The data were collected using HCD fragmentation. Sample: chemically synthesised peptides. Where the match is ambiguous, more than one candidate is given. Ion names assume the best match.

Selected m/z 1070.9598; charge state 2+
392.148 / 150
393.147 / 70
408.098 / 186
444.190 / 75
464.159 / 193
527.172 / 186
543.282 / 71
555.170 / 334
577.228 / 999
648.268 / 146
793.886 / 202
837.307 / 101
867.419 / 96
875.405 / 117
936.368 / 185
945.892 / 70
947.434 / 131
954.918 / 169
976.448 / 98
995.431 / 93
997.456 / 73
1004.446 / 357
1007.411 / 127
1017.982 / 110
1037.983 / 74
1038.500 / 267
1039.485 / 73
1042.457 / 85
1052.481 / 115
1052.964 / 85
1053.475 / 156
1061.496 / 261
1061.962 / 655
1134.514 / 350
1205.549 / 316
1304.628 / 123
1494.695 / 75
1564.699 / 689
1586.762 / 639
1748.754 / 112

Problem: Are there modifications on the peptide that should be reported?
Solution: Yes. Present: carbamidomethylation on C1, carbamidomethylation on C3 and carbamidomethylation on C18.

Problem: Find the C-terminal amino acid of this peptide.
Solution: Aspartate, i.e. D.

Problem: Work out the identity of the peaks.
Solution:
mz,ion
393.147,y3
577.228,y5
648.268,y6
875.405,y8
976.448,y9
1134.514,y11
1205.549,y12
1304.628,y13
1586.762,y16
793.886,y16²⁺
867.419,y17²⁺
947.434,y18²⁺
408.098,b3
555.170,b4
837.307,b7
936.368,b8
1007.411,b9
1564.699,b15
954.918,b18²⁺
1004.446,b19²⁺
945.892,b18-H2O²⁺
995.431,b19-H2O²⁺
527.172,a4
1061.962,prec-H2O²⁺
444.190,PSC[Carbamidomethyl]V internal

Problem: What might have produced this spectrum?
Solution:
1. C[Carbamidomethyl]SC[Carbamidomethyl]FPGQVAGTTRAAPSC[Carbamidomethyl]VD - very strong, 99%

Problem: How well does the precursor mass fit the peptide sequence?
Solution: The expected m/z is 1070.9641, making the error -4.0 ppm.